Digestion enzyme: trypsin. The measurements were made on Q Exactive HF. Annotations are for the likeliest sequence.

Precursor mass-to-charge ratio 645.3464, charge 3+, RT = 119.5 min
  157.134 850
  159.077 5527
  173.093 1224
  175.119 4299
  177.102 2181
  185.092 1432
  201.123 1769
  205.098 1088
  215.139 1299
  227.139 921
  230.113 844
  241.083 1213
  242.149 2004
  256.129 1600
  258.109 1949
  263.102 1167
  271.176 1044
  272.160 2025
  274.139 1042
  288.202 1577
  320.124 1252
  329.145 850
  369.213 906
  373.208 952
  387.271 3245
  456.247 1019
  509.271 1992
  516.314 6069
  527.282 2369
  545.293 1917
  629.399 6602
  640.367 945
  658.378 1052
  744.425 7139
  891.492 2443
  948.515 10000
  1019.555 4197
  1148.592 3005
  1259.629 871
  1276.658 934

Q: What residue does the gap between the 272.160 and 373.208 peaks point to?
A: The difference is 101.048, which corresponds to threonine (T), residue mass 101.048.

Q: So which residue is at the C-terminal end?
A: Arginine, symbol R.

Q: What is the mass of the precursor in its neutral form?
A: First m/z − 1.00728, then × 3: 1933.017 Da.

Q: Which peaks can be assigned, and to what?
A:
175.119: y1
288.202: y2
387.271: y3
516.314: y4
629.399: y5
744.425: y6
891.492: y7
948.515: y8
1019.555: y9
1148.592: y10
1276.658: y11
159.077: b2
272.160: b3
373.208: b4
545.293: b6
658.378: b7
271.176: y2-NH3
1259.629: y11-NH3
456.247: b5-H2O
527.282: b6-H2O
640.367: b7-H2O
173.093: internal-TA
177.102: internal-GF-CO
205.098: internal-GF
215.139: internal-LT
230.113: internal-QE-CO
242.149: internal-LQ
256.129: internal-TTA-H2O
258.109: internal-QE
263.102: internal-FD
274.139: internal-TTA
320.124: internal-GFD
329.145: internal-QEA

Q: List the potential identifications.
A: SALTTALQEAGFDIEVLR
Confidence in the match: 99%
Other possibilities: nothing close